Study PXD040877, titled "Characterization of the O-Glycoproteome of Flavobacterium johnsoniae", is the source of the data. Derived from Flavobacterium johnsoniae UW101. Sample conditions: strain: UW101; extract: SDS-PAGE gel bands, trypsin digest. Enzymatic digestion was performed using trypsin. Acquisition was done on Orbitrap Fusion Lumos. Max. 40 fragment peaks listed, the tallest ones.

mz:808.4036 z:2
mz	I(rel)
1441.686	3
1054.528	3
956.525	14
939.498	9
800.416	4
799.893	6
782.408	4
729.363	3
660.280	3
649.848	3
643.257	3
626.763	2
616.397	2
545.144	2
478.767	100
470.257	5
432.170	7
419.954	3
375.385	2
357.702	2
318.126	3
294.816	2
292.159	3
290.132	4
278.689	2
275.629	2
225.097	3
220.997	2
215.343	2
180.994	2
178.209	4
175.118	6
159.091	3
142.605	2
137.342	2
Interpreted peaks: 159.09 -> imm(W), 175.12 -> y1, 290.13 -> a2, 318.13 -> b2, 432.17 -> b3, 470.26 -> y8-NH3^2, 478.77 -> y8^2, 643.26 -> b5-NH3, 649.85 -> y11^2, 660.28 -> b5, 729.36 -> y6-NH3, 799.89 -> precursor-NH3^2, 939.50 -> y8-NH3, 956.53 -> y8, 1054.53 -> y9-NH3, 1441.69 -> b12
Sequence: WMNIDPLAEQSRR (probable, 90%)
Mods: none | Calculated mass: 1614.7937 Da | Precursor error: -0.6 ppm | Explained intensity: 78% | From protein: YD repeat-containing protein (Fjoh_3729, A5FDH8) | Location: 1482-1494